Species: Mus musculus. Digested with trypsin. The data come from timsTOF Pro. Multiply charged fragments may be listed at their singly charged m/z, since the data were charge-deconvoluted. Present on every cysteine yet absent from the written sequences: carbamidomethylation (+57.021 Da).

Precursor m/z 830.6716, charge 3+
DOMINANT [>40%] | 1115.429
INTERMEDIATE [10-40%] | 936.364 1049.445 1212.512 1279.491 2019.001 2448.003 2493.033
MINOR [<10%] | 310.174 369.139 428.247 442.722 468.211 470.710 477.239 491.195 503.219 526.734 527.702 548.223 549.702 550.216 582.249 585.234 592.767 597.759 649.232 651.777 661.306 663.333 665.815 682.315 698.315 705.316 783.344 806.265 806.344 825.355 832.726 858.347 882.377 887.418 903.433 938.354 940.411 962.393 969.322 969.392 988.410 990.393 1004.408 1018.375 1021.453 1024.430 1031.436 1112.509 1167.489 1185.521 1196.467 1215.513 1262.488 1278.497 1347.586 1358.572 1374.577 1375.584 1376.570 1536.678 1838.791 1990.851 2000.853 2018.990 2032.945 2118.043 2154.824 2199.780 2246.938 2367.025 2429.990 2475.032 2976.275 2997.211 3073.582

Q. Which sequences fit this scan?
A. {"SRSCGLCDLYYPCCLCDYK": "99%"}

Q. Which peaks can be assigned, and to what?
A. 310.174 y2 +YK, 585.234 y4 +CD, 698.315 y5 +L, 858.347 y6 +C, 1018.375 y7 +C, 1115.429 y8 +P, 1278.497 y9 +Y, 548.223 b5, 661.306 b6 +L, 936.364 b8 +CD, 1049.445 b9 +L, 1212.512 b10 +Y, 1375.584 b11 +Y, 549.702 y8-NH3²⁺, 1031.436 b9-H2O, 597.759 b10-H2O²⁺, 1021.453 a9, 1347.586 a11, 806.265 internal-PCCLCD

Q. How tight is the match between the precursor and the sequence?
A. A theoretical m/z of 830.6720 puts the error at -0.5 ppm.